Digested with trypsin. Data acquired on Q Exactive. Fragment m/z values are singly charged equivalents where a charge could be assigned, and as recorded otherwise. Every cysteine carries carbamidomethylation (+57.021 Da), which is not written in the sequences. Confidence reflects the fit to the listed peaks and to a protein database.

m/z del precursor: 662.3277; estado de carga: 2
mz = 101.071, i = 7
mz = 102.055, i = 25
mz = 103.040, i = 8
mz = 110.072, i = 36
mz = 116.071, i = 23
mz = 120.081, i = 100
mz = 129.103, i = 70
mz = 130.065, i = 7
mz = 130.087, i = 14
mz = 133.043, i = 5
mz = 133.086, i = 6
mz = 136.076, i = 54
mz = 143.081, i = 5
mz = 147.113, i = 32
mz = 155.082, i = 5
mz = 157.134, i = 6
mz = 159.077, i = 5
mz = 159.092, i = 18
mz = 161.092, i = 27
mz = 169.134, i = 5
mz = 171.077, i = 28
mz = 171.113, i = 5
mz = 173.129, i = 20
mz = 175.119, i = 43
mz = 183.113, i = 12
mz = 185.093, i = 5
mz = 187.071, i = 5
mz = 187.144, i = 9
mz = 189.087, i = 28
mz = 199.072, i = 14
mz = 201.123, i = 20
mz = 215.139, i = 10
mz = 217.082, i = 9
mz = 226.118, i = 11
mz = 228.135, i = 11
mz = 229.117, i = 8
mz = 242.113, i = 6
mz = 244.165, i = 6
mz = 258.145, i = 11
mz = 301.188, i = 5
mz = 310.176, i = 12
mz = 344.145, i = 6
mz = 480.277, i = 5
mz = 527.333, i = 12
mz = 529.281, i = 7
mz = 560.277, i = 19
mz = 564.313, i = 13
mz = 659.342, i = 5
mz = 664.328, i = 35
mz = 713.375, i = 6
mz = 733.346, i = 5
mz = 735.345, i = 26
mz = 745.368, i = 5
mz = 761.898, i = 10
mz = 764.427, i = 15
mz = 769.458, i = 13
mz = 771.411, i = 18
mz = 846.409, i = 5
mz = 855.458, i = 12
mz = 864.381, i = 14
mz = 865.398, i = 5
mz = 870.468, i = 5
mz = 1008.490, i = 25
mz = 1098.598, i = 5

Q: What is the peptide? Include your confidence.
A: ESVDETVEFLR - 0.98

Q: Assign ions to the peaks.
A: y1 = 175.119, y4 = 564.313, y6 = 764.427, y8 = 1008.490, b2 = 217.082, b2-H2O = 199.072, a1 = 102.055, a2 = 189.087, internal VDE = 344.145, immonium F = 120.081

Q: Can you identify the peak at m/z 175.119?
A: The signal at m/z 175.119 is annotated y1: the last residue (R), charge 1+.

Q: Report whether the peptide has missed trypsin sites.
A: Zero.

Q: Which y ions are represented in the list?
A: y1, y4, y6 and y8.